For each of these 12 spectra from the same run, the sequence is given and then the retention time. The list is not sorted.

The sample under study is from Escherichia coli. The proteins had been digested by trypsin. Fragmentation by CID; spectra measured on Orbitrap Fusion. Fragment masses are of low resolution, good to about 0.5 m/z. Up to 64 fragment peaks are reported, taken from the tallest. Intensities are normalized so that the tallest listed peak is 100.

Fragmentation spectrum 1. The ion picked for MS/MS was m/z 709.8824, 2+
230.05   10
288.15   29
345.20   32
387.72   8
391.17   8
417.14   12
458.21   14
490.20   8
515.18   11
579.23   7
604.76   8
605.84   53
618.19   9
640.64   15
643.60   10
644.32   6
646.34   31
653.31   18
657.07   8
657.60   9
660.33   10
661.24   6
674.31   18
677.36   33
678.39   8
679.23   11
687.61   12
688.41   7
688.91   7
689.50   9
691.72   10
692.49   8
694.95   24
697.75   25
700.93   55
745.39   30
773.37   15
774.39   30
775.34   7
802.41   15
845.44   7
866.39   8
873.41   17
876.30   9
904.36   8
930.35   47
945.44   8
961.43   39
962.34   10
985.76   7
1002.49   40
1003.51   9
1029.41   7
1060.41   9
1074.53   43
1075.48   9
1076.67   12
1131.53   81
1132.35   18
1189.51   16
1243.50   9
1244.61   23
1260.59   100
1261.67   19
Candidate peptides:
1) [+229.1629]-DLGMVGAEELR, probability 99%
Labelled peaks: 288.15 is y2, 345.20 is b1, 417.14 is y3, 458.21 is b2, 515.18 is b3, 646.34 is b4, 674.31 is y6, 700.93 is p-H2O++, 745.39 is b5, 773.37 is y7, 774.39 is a6, 802.41 is b6, 845.44 is a7, 873.41 is b7, 904.36 is y8, 961.43 is y9, 962.34 is y9 13C, 1002.49 is b8, 1003.51 is b8 13C, 1074.53 is y10, 1075.48 is y10 13C, 1131.53 is b9, 1132.35 is b9 13C, 1244.61 is b10
Retention time: 27.4 min

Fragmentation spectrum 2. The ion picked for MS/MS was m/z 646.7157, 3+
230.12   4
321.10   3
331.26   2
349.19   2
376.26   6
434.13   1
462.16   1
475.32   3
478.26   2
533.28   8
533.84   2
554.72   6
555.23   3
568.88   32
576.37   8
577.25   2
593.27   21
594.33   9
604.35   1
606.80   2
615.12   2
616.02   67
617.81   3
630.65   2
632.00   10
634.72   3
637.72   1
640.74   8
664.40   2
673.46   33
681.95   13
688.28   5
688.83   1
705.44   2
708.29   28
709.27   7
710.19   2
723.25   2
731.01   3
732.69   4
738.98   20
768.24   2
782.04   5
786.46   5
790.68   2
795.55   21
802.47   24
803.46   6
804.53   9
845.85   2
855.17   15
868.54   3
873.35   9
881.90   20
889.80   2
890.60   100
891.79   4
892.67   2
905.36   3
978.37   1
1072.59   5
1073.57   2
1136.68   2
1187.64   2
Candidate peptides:
1) [+229.1629]-TFDDK[+229.1629]APETVK[+229.1629], probability 99%
Labelled peaks: 376.26 is y1, 475.32 is y2, 478.26 is b2, 533.28 is b5++, 568.88 is b6++, 576.37 is y3, 577.25 is y3 13C, 593.27 is b3, 594.33 is b3 13C, 616.02 is y7++, 617.81 is b7++, 640.74 is p-H2O+++, 673.46 is y8++, 681.95 is b8++, 688.28 is y4-NH3, 705.44 is y4, 708.29 is b4, 709.27 is b4 13C, 731.01 is y9++, 782.04 is b10++, 795.55 is y10-H2O++, 802.47 is y5, 803.46 is y5 13C, 804.53 is y10++, 873.35 is y6
Retention time: 16.7 min

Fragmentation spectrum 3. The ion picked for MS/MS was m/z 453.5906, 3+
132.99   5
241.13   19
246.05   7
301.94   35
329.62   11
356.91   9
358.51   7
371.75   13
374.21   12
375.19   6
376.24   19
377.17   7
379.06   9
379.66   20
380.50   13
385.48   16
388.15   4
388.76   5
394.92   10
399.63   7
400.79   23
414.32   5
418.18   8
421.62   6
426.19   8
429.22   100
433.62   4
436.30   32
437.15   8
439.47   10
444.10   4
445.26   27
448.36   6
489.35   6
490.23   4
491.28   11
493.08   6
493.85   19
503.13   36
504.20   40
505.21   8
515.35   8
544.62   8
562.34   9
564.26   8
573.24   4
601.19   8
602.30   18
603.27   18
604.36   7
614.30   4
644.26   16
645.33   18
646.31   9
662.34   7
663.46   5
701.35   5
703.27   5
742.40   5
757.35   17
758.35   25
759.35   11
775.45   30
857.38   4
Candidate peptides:
1) [+229.1629]-DIDALVEQAR, probability 99%
Labelled peaks: 246.05 is y2, 301.94 is y5++, 374.21 is y3, 379.66 is b5++, 429.22 is b6++, 503.13 is y4, 573.24 is b3, 602.30 is y5, 644.26 is b4, 757.35 is b5
Retention time: 28.8 min

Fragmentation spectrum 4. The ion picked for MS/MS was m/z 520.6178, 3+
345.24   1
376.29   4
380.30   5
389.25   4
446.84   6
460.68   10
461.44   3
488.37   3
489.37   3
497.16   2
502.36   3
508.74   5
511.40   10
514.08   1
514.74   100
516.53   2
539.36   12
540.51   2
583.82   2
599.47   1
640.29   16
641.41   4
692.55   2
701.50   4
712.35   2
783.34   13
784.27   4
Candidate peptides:
1) [+229.1629]-DYFGAHTYK[+229.1629], probability 99%
Labelled peaks: 345.24 is b1, 376.29 is y1, 380.30 is y4-H2O++, 389.25 is y4++, 460.68 is b6++, 502.36 is b7-H2O++, 511.40 is b7++, 514.74 is p-H2O+++, 539.36 is y2, 540.51 is y2 13C, 640.29 is y3, 641.41 is y3 13C, 712.35 is b4, 783.34 is b5, 784.27 is b5 13C
Retention time: 16.5 min

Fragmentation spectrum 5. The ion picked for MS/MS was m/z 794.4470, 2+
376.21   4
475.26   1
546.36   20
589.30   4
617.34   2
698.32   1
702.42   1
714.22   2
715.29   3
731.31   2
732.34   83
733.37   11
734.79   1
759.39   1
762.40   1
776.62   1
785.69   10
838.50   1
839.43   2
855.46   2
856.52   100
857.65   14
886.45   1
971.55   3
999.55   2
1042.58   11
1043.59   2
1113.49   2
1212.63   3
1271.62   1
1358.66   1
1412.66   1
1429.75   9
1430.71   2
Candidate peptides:
1) [+229.1629]-SNDADPGLNVK[+229.1629], probability 99%
Labelled peaks: 376.21 is y1, 546.36 is b3, 617.34 is b4, 702.42 is y4, 715.29 is b5-NH3, 732.34 is b5, 733.37 is b5 13C, 785.69 is p-H2O++, 839.43 is y6-NH3, 856.52 is y6, 857.65 is y6 13C, 971.55 is y7, 1042.58 is y8, 1043.59 is y8 13C, 1113.49 is b9, 1212.63 is b10
Retention time: 16.5 min

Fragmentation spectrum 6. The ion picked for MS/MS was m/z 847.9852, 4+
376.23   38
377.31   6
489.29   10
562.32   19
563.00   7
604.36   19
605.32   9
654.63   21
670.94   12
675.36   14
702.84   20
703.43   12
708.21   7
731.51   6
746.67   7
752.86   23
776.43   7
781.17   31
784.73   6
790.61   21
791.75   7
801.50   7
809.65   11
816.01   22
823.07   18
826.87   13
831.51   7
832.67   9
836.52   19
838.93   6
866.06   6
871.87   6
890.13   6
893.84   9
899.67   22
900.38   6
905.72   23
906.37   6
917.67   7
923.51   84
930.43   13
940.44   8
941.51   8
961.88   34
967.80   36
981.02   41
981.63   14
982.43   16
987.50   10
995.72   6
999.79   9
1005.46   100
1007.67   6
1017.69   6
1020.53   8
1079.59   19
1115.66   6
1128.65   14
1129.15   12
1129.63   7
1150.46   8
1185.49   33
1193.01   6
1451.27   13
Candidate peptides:
1) [+229.1629]-AAYSSGK[+229.1629]PAIGVGAGNTPVVIDETADIK[+229.1629], probability 99%
Labelled peaks: 376.23 is y1, 377.31 is y1 13C, 489.29 is y2, 562.32 is b7++, 604.36 is y3, 605.32 is y3 13C, 675.36 is y4, 702.84 is b10++, 731.51 is b11++, 776.43 is y5, 781.17 is b12++, 809.65 is b13++, 923.51 is y24+++, 930.43 is b16++, 981.02 is b17++, 1020.53 is y7, 1079.59 is b19++, 1115.66 is y8-H2O, 1128.65 is b20++, 1185.49 is b21++, 1451.27 is b26++
Retention time: 83.3 min

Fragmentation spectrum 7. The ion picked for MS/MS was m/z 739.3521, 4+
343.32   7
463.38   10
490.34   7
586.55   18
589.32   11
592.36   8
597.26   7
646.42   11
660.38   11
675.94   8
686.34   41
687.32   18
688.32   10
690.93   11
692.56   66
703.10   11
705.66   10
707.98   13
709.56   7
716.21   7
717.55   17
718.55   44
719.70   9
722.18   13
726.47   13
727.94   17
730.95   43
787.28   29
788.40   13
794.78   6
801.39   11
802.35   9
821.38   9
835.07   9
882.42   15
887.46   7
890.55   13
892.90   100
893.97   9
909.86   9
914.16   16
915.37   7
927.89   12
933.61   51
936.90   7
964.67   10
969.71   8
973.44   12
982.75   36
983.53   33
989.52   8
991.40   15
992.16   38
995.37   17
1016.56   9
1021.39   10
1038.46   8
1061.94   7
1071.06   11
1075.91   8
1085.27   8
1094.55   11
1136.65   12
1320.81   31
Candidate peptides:
1) [+229.1629]-DDDILILTADHGC[+57.0215]DPTWTGTDHTR, probability 99%
Labelled peaks: 686.34 is y6, 687.32 is y6 13C, 718.55 is y19+++, 726.47 is b11++, 787.28 is y7, 788.40 is y7 13C, 801.39 is b5, 835.07 is b13++, 892.90 is b14++, 914.16 is y16++, 964.67 is y17++, 973.44 is y8, 991.40 is b16++, 1021.39 is y18++
Retention time: 51.5 min

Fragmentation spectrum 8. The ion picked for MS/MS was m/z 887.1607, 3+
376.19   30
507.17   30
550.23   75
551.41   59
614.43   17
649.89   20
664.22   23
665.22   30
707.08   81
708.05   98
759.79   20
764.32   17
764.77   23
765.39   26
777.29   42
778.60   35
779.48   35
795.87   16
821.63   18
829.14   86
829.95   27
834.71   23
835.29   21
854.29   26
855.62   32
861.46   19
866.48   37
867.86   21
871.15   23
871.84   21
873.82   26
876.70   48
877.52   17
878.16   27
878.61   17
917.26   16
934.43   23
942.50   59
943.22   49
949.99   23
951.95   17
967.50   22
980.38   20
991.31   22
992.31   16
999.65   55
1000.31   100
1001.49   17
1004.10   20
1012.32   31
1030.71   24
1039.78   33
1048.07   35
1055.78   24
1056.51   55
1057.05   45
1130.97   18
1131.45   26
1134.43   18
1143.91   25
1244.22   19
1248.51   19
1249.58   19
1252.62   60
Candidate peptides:
1) [+229.1629]-YK[+229.1629]FDTIADNENLNISSK[+229.1629], probability 90%
Labelled peaks: 376.19 is y1, 550.23 is y3, 707.08 is b8++, 764.32 is b9++, 777.29 is y5, 942.50 is b12++, 1012.32 is b4, 1055.78 is b14++
Retention time: 53.2 min

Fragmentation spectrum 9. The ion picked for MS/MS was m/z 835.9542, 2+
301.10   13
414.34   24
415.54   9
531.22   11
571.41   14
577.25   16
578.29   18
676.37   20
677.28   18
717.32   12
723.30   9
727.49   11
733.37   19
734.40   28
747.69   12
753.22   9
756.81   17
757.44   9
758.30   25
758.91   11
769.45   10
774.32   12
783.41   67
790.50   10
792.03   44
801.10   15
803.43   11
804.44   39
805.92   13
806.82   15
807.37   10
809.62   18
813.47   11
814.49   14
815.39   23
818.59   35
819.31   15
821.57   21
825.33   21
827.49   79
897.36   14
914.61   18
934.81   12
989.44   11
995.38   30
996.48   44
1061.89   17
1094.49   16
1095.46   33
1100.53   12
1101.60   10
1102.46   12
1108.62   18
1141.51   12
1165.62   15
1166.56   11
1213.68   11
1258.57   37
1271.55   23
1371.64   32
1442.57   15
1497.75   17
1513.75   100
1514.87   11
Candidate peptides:
1) [+229.1629]-ALYVGISSYSPER, probability 99%
Labelled peaks: 301.10 is b1, 414.34 is b2, 577.25 is b3, 676.37 is b4, 733.37 is b5, 825.33 is y7, 995.38 is y9, 1094.49 is y10, 1165.62 is b9-H2O, 1166.56 is b9-H2O 13C
Retention time: 34.9 min

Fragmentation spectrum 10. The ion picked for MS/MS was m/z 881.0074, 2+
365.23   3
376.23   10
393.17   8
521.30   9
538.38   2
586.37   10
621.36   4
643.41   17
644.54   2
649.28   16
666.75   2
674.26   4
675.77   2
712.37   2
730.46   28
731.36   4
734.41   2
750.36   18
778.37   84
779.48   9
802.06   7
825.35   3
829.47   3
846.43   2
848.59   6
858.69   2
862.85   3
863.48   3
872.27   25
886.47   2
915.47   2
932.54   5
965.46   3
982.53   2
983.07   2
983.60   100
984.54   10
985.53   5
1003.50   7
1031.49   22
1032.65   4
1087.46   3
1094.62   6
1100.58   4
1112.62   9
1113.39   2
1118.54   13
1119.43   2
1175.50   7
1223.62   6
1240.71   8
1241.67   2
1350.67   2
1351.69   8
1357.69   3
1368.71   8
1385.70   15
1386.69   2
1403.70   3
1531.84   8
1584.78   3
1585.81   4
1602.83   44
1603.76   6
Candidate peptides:
1) [+229.1629]-YQQEPGVSGPLK[+229.1629], probability 99%
Labelled peaks: 365.23 is a1, 376.23 is y1, 393.17 is b1, 521.30 is b2, 586.37 is y3, 621.36 is a3, 643.41 is y4, 644.54 is y4 13C, 649.28 is b3, 730.46 is y5, 731.36 is y5 13C, 750.36 is a4, 778.37 is b4, 779.48 is b4 13C, 829.47 is y6, 872.27 is p-H2O++, 915.47 is b6-NH3, 932.54 is b6, 983.60 is y8, 984.54 is y8 13C, 1003.50 is a7, 1031.49 is b7, 1032.65 is b7 13C, 1094.62 is y9-H2O, 1100.58 is b8-H2O, 1112.62 is y9, 1118.54 is b8, 1119.43 is b8 13C, 1175.50 is b9, 1223.62 is y10-NH3, 1240.71 is y10, 1241.67 is y10 13C, 1350.67 is y11-H2O, 1351.69 is y11-NH3, 1357.69 is a11, 1368.71 is y11, 1385.70 is b11, 1386.69 is b11 13C
Retention time: 17.4 min

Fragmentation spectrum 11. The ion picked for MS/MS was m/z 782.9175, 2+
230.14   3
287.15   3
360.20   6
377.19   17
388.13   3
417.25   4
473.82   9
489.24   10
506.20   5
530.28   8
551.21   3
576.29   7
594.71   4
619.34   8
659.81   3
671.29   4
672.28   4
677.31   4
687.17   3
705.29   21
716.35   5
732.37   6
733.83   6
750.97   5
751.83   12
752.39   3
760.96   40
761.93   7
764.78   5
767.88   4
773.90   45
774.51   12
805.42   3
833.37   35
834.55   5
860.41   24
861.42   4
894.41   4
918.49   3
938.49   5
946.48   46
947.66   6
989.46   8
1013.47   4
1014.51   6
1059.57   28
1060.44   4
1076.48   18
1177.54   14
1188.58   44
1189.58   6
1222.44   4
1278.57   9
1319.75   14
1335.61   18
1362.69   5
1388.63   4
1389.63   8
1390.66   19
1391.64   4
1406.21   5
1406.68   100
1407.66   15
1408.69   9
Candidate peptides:
1) [+229.1629]-GTTSEQIIEMAR, probability 99%
Labelled peaks: 287.15 is b1, 377.19 is y3, 388.13 is b2, 489.24 is b3, 506.20 is y4, 576.29 is b4, 619.34 is y5, 677.31 is a5, 705.29 is b5, 732.37 is y6, 773.90 is p-H2O++, 805.42 is a6, 833.37 is b6, 834.55 is b6 13C, 860.41 is y7, 861.42 is y7 13C, 918.49 is a7, 946.48 is b7, 947.66 is b7 13C, 989.46 is y8, 1059.57 is b8, 1060.44 is b8 13C, 1076.48 is y9, 1177.54 is y10, 1188.58 is b9, 1189.58 is b9 13C, 1278.57 is y11, 1319.75 is b10, 1362.69 is a11, 1390.66 is b11, 1391.64 is b11 13C
Retention time: 19.4 min

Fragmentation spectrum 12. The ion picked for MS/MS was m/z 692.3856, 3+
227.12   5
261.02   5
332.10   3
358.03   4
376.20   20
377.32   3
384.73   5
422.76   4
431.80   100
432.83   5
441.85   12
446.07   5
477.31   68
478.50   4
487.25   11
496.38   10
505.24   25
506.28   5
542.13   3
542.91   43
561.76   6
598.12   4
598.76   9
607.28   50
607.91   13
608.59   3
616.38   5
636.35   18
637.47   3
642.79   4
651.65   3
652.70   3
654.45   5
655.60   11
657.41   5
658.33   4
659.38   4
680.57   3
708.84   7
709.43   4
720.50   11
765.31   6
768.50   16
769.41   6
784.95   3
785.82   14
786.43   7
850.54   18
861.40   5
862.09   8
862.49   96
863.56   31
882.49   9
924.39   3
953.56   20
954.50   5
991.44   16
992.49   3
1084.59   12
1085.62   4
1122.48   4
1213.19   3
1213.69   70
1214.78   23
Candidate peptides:
1) [+229.1629]-VVNIINAMEPEMEK[+229.1629], probability 99%
Labelled peaks: 376.20 is y1, 377.32 is y1 13C, 431.80 is y5++, 441.85 is b6++, 477.31 is b7++, 487.25 is y2-H2O, 496.38 is y6++, 505.24 is y2, 506.28 is y2 13C, 542.91 is b8++, 561.76 is y7++, 598.76 is b9-H2O++ or b9-NH3++, 607.28 is b9++, 636.35 is y3, 654.45 is y9++, 720.50 is b11++, 765.31 is y4, 768.50 is b5, 769.41 is b5 13C, 785.82 is b12++, 850.54 is b13++, 862.49 is y5, 863.56 is y5 13C, 882.49 is b6, 953.56 is b7, 954.50 is b7 13C, 991.44 is y6, 992.49 is y6 13C, 1084.59 is b8, 1085.62 is b8 13C, 1122.48 is y7, 1213.69 is b9, 1214.78 is b9 13C
Retention time: 86.8 min